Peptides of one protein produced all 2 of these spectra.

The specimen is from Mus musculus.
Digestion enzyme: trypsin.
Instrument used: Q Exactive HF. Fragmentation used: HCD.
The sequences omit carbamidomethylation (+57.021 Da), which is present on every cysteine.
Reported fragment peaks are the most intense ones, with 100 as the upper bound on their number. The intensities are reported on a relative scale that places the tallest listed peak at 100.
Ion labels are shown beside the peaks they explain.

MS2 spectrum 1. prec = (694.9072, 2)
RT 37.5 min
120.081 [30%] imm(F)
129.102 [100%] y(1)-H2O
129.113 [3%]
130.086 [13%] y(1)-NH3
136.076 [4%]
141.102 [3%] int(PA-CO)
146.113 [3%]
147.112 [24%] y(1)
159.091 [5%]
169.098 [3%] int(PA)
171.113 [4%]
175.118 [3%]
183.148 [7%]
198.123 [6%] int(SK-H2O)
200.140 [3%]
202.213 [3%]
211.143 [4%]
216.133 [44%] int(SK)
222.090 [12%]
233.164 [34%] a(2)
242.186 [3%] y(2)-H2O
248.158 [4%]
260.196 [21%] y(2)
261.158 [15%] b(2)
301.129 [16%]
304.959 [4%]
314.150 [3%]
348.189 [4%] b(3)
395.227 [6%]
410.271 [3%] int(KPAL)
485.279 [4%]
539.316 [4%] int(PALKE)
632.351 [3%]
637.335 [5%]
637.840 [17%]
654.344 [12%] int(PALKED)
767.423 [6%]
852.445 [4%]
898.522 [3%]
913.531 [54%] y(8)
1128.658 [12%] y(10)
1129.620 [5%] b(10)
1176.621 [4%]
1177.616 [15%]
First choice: LFSKPALKEDLK (0.99)

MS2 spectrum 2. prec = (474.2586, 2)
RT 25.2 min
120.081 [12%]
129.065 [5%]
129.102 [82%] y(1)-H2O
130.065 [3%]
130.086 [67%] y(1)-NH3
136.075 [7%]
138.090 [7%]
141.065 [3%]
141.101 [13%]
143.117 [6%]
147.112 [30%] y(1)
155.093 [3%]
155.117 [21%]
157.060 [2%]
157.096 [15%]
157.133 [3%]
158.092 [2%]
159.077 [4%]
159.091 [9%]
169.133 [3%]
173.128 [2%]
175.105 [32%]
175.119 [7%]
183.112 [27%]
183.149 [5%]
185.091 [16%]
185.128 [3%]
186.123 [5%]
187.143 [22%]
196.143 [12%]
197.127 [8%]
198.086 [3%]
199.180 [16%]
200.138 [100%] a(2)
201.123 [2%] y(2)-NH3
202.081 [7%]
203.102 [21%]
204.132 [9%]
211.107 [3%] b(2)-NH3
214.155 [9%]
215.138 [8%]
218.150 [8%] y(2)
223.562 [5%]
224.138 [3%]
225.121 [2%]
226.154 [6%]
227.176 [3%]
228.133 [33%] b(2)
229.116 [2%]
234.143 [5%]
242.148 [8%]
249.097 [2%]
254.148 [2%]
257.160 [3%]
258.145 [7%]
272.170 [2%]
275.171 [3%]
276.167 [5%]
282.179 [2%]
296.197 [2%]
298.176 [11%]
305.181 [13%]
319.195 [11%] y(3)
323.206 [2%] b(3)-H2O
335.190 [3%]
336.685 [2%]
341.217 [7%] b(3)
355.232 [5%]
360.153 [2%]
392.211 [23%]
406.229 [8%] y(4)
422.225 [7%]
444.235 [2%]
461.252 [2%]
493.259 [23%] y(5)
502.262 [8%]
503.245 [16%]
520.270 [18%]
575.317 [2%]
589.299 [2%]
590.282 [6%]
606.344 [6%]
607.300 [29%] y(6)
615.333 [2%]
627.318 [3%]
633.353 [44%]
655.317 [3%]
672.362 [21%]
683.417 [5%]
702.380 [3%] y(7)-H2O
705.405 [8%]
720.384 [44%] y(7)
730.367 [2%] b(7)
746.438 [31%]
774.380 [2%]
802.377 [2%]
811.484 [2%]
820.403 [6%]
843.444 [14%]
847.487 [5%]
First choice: NLLNSSTAK (0.99)
Another precursor seems to contribute: QIVIASTSK/2 at m/z 473.78, with y(2) 234.143, b(2) 242.148, y(3) 335.190, y(4) 422.225, y(6) 606.344, y(7) 705.405

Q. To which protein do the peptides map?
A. Lysine-specific demethylase 3A (Kdm3a, Q6PCM1).

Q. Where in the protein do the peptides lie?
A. LFSKPALKEDLK (760-771), NLLNSSTAK (887-895).

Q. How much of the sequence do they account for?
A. They cover 21 of 1323 residues (2%).